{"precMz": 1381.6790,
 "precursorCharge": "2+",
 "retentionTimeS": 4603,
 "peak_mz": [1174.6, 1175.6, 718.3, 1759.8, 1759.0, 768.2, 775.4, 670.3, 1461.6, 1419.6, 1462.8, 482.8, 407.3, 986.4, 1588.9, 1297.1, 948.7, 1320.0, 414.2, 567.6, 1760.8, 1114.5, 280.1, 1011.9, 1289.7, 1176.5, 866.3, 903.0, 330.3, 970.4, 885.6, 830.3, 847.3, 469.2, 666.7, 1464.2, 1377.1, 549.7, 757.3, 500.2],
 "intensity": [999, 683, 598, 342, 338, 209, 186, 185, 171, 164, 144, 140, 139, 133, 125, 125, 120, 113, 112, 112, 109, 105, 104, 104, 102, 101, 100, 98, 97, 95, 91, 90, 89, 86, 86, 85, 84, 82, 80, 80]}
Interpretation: NSQTSLGSQTPSLSSLPETEPLTTMR (probable, 90%)
Chemical formula: C114H192N32O45S | Calculated mass: 2761.3440 Da | Bond coverage: 9 of 25 | Species: Xenopus laevis | Precursor neutral mass: 2761.343 Da | Order not fixed by the main ion series: N1-Q3, T4-S8, Q9-T10, P11-L13, S14-L16, P17-E18, P21-T23, T24-R26
Explained peaks:
y3 407.3
y6 718.3
y7 847.3
y8 948.7
y10 1174.6
y13 1461.6
y16 1759.0
b3 330.3
b8 775.4
b16 1588.9
y7-17 830.3
b4-17 414.2
b5-18 500.2
b7-18 670.3
b8-18 757.3
b9-18 885.6
b10-18 986.4
y10 iso1 1175.6
y13 iso1 1462.8
y16 iso1 1759.8

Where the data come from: The origin of the sample is Xenopus laevis. Conditions of this sample: material: egg extract; extract: biotinylated H3.3 N-terminal tail peptide pull-down, streptavidin beads. The protease here was trypsin. Mass spectrometer: Orbitrap Fusion. Fragmentation method: HCD. Fragment tolerance: 0.5 m/z.